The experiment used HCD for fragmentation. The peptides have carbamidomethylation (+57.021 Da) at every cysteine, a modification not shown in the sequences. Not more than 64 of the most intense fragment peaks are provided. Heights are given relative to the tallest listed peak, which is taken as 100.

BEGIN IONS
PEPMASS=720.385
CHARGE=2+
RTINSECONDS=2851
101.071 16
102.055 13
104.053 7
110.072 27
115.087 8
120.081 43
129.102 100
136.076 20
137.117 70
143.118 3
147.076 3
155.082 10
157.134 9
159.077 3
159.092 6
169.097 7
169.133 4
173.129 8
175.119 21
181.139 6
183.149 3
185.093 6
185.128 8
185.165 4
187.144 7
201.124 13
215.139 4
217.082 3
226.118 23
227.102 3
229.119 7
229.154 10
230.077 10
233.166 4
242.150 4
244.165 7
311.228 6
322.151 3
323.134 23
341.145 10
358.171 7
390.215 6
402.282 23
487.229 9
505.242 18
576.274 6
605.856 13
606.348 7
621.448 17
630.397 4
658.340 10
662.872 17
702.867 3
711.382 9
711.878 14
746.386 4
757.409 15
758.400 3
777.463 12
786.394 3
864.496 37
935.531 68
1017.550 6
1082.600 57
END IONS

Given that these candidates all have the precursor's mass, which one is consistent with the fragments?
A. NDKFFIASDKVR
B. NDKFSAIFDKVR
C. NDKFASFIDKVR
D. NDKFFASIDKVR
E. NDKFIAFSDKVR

Option C.

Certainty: firm, 99%
Matched peaks: {"y1": 175.12, "y3": 402.28, "y5": 630.40, "y6": 777.46, "y7": 864.50, "y8": 935.53, "y9": 1082.60, "y10^2": 605.86, "b2": 230.08, "b3": 358.17, "b4": 505.24, "b5": 576.27, "b3-NH3": 341.15, "b4-H2O": 487.23, "prec-H2O^2": 711.38, "prec-NH3^2": 711.88, "imm(F)": 120.08}